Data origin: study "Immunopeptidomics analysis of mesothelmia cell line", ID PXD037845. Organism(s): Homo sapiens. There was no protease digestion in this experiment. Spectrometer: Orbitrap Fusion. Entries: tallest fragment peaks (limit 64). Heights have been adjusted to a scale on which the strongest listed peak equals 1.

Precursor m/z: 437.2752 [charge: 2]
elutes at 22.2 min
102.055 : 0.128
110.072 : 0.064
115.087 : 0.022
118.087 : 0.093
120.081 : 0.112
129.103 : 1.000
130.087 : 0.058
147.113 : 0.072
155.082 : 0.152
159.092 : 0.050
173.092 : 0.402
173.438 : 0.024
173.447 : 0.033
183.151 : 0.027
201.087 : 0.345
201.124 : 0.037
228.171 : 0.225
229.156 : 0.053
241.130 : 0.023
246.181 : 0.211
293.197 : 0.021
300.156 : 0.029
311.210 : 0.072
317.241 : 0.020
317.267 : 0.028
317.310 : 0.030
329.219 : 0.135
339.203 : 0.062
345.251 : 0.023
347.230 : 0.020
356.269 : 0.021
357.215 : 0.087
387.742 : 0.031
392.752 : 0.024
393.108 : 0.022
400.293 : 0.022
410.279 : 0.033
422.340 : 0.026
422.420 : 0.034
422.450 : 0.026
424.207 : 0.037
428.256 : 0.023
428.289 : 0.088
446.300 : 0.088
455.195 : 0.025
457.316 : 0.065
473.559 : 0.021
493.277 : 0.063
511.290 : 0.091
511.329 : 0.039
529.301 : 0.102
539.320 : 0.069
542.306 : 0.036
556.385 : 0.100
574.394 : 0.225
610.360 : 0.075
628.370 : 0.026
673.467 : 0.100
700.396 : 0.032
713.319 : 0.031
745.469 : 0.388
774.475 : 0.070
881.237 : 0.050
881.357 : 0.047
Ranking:
1. AEVKTVKV (99%)
Modified residues: none
Formula: C39H72N10O12
Theoretical neutral mass: 872.5331 Da
Cleavages seen: 6 of 7
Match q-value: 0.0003
Source protein: Homeobox protein Mohawk (MKX, Q8IYA7)
Protein positions: 339-346
Organism: Homo sapiens
Order not shown by the fragments: A1-E2
Assigned peaks: 102.06 E immonium; 118.09 y1; 173.09 a2; 201.09 b2; 228.17 y2-H2O; 229.16 y2-NH3; 246.18 y2; 300.16 b3; 311.21 internal VKT-H2O; 329.22 internal VKT; 339.20 internal EVK-H2O; 345.25 y3; 357.22 internal EVK; 392.75 y7-H2O++; 428.26 b4; 428.29 y4-H2O; 446.30 y4; 457.32 internal KTVK; 511.29 b5-H2O; 529.30 b5; 556.39 y5-H2O; 574.39 y5; 610.36 b6-H2O; 628.37 b6; 673.47 y6